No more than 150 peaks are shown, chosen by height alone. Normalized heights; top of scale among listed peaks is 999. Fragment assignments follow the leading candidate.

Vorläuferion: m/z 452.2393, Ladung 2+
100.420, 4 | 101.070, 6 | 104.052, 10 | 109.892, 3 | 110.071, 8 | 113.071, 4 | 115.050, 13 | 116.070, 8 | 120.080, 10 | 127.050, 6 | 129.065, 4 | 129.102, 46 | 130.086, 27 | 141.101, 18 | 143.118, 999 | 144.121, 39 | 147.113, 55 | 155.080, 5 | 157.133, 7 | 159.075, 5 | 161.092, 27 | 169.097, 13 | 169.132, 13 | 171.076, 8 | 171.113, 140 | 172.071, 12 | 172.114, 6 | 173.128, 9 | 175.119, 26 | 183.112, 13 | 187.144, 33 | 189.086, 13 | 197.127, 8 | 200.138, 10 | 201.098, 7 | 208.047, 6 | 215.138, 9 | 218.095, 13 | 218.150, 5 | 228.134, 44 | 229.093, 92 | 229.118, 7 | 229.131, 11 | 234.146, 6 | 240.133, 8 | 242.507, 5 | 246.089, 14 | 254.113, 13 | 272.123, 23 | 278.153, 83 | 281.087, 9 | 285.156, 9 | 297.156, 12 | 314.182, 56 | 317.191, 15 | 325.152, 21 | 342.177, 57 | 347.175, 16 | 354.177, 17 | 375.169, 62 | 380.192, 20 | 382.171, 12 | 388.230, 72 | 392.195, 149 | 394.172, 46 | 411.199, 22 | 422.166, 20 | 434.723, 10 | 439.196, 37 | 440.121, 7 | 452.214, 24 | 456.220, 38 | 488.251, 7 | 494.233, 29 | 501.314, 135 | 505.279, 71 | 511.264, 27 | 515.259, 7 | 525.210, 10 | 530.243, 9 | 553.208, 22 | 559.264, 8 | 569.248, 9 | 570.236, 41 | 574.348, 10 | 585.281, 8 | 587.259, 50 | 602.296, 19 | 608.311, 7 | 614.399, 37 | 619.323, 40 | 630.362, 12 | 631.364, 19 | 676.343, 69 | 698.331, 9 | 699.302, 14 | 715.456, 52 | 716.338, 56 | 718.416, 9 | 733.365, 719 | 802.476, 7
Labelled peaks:
mz,ion
147.113,y1 +K
278.153,y2 +M
392.195,y3 +N
505.279,y4 +L
619.323,y5 +N
676.343,y6 +G
733.365,y7 +G
171.113,b2 +GL
228.134,b3 +G
285.156,b4 +G
129.102,y1-H2O
130.086,y1-NH3
375.169,y3-NH3
488.251,y4-NH3
602.296,y5-NH3
716.338,y7-NH3
382.171,b5-NH3
608.311,b7-H2O
143.118,a2
200.138,a3
115.050,GG internal
172.071,GN internal
218.095,NM-CO internal
229.093,GGN internal
246.089,NM internal
342.177,NLN internal
104.052,immonium M
144.121,a2 isotope
172.114,b2 isotope
Top hit: GLGGNLNMK [0.99]
Precursor mass error: -0.4 ppm
Explained intensity: 69%
Neutral mass: 902.464 Da
Order not shown by the fragments: G1-L2

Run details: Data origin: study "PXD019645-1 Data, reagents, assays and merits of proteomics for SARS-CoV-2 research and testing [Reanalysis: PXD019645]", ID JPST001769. Digestion enzyme: trypsin. Spectrometer: Orbitrap Fusion Lumos.